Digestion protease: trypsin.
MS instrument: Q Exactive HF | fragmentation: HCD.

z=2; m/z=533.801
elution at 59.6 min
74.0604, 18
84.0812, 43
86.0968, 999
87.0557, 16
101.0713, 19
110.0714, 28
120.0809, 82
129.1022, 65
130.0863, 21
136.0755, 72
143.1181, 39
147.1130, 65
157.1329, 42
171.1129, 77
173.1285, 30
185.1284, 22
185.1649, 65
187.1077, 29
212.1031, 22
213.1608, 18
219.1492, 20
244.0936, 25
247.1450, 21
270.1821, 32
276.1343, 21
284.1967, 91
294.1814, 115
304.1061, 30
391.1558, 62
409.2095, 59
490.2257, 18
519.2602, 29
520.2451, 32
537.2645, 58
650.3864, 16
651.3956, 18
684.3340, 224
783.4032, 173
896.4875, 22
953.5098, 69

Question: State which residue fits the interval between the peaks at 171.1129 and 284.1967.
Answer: The step is 113.0838; leucine or isoleucine (L/I) has residue mass 113.0841 and matches it.

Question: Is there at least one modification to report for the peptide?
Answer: No modifications to list.

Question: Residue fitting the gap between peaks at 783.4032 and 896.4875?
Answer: The step is 113.0843; leucine or isoleucine (L/I) has residue mass 113.0841 and matches it.

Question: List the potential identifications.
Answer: LGIVFQDFK
Probability: 0.99

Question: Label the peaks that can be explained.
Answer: 84.0812: imm(K-NH3), 86.0968: imm(L/I), 101.0713: imm(Q), 120.0809: imm(F), 129.1022: y1-H2O, 130.0863: y1-NH3, 143.1181: a2, 147.1130: y1, 171.1129: b2, 185.1649: int(IV-CO), 213.1608: int(IV), 219.1492: int(VF-CO), 244.0936: int(QD), 247.1450: int(VF), 270.1821: int(GIV), 276.1343: int(FQ), 284.1967: b3, 294.1814: y2, 409.2095: y3, 519.2602: y4-H2O, 520.2451: y4-NH3, 537.2645: y4, 684.3340: y5, 783.4032: y6, 896.4875: y7, 953.5098: y8

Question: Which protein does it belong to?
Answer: Cell division ATP-binding protein FtsE (SAMN05192540_2087, A0A1H4NXZ0, Maribacter dokdonensis), residues 114 to 122; number of other genes with the same peptide: 2.

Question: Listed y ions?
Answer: y1, y2, y3, y4, y5, y6, y7 and y8.

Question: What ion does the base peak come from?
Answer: At m/z 86.0968 the ion is imm(L/I), which denotes the immonium ion of leucine or isoleucine.